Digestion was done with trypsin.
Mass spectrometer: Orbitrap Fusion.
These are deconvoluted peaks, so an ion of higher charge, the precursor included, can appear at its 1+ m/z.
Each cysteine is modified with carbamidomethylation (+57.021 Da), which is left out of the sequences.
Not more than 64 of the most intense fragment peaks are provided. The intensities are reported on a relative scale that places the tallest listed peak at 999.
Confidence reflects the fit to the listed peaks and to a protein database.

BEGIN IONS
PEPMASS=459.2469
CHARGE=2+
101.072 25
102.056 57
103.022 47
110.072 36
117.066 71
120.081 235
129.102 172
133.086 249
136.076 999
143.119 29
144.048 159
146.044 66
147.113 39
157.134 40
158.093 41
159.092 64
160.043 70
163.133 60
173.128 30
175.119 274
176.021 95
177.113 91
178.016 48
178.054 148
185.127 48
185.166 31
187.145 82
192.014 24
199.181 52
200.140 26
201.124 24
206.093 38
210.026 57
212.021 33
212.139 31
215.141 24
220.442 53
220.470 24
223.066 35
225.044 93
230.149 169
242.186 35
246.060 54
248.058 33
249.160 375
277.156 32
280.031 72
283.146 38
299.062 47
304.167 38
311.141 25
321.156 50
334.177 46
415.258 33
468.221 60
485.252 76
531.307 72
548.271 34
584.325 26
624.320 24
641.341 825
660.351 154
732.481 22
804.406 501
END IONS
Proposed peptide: IYGVFYR, probability 98%
Calculated mass: 916.4807 Da
Precursor mass error: -1.6 ppm
Matched intensity: 55%
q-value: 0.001
Matched peaks:
120.081	imm F
136.076	imm Y
158.093	y1-NH3
175.119	y1
249.160	a2
277.156	b2
283.146	FY-CO internal
304.167	GVF internal
311.141	FY internal
321.156	y2-NH3
334.177	b3
468.221	y3-NH3
485.252	y3
584.325	y4
624.320	y5-NH3
641.341	y5
804.406	y6